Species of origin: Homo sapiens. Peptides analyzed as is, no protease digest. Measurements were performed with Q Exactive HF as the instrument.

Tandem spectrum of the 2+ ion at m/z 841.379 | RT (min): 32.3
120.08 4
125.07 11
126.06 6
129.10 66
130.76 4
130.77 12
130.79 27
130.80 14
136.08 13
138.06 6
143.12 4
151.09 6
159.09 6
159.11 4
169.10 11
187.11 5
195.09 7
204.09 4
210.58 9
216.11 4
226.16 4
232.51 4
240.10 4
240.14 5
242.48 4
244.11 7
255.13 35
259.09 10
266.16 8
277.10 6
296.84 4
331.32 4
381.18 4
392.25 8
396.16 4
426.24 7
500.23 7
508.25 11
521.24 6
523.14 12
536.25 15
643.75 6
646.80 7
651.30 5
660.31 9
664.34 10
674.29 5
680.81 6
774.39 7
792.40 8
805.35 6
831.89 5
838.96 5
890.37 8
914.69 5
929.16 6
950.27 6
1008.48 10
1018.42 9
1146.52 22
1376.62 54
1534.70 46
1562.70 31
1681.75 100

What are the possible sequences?
(-17.03)-QVSTHKQSESSHGWT (secure, 99%)

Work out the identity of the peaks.
precursor = 1681.75, b13 = 1376.62, a14 = 1534.70, b14 = 1562.70, y10 = 1146.52, b5 = 536.25, a5 = 508.25, b9 = 1008.48, b6 = 664.34, b12²⁺ = 660.31, y9 = 1018.42, y8 = 890.37, b7 = 792.40, y4 = 500.23, b7-H2O = 774.39, W immonium = 159.09, y6 = 674.29, b12-H2O²⁺ = 651.30, b4-H2O = 381.18

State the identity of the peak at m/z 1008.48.
The identity of the m/z 1008.48 peak is b9: the first 9 residues (QVSTHKQSE), charge 1+.